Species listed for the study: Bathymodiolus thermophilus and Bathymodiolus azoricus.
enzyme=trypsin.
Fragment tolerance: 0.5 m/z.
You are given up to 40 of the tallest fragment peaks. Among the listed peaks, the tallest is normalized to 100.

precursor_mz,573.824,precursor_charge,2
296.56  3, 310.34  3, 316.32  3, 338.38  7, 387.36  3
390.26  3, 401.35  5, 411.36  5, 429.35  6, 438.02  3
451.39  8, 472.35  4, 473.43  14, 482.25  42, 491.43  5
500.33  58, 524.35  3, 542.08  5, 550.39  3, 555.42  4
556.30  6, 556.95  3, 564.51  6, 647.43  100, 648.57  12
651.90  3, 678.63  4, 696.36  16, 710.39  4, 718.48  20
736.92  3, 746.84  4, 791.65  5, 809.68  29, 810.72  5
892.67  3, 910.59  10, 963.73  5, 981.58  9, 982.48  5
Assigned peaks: y6+ at 647.43; b5+ at 500.33; b5-H2O+ at 482.25; b8+ at 809.68; y7+ at 718.48; b7+ at 696.36; y6+ 13C at 648.57; b9+ at 910.59; b10+ at 981.58; y4+ at 451.39; y3+ at 338.38; b4+ at 429.35; b10+ 13C at 982.48; b8-H2O+ at 791.65; b10-H2O+ at 963.73; a4+ at 401.35; b4-H2O+ at 411.36; b8+ 13C at 810.72; a5+ at 472.35; y5+ at 550.39; b9-H2O+ at 892.67; b3+ at 316.32
Putative peptide: VDTIAPVITAF (prob. 99%)
Modifications: none | Theoretical neutral mass: 1145.6332 Da | Backbone bonds with an ion: 8 of 10 | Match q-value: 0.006 | Precursor neutral mass: 1145.633 Da | Termini: one end was not made by the enzyme